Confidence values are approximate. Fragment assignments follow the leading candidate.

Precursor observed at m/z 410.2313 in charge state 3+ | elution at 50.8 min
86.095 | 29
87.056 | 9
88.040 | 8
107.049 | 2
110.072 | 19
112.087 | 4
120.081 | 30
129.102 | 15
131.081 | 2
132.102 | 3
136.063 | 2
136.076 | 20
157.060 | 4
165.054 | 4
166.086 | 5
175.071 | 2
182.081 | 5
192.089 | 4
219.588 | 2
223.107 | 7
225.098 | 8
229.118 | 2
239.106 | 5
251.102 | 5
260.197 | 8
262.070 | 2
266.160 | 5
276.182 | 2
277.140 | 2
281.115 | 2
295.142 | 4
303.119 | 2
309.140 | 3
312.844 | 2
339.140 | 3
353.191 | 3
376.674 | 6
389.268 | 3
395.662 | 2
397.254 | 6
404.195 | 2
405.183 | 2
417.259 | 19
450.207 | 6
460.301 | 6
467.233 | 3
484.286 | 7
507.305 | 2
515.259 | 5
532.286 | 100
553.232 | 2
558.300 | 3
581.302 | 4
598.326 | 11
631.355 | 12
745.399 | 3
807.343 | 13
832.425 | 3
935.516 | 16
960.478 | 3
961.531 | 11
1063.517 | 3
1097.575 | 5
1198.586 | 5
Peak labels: 132.102 -> y_1, 260.197 -> y_2, 397.254 -> y_3, 484.286 -> y_4, 598.326 -> y_5, 417.259 -> b_3, 532.286 -> b_4, 631.355 -> b_5, 745.399 -> b_6, 832.425 -> b_7, 1097.575 -> b_9, 581.302 -> y_5-NH3, 515.259 -> b_4-NH3, 276.182 -> a_2, 389.268 -> a_3, 225.098 -> int(SH), 229.118 -> int(LD), 266.160 -> int(HK), 339.140 -> int(NSH), 353.191 -> int(SHK), 467.233 -> int(NSHK), 86.095 -> immonium L/I, 87.056 -> immonium N, 88.040 -> immonium D, 110.072 -> immonium H, 112.087 -> immonium R-NH3, 120.081 -> immonium F
Assignment: RFLDVNSHKI (firm)
Mods: none | Molecular formula: C55H89N17O15 | Monoisotopic mass: 1227.6724 Da | Precursor error: -0.3 ppm | Explained intensity: 63% | Bonds covered: 7 of 9 | Protein's organism: Homo sapiens

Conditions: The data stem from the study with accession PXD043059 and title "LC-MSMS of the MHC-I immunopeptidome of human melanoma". This one is from Homo sapiens. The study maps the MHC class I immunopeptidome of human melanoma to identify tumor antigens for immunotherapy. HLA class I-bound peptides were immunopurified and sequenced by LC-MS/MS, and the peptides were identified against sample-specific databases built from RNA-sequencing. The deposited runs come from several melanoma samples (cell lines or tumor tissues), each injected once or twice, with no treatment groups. Conditions of this sample: extract: MHC class I immunoprecipitated peptides. Peptides analyzed as is, no protease digest. The measurements were made on orbitrap.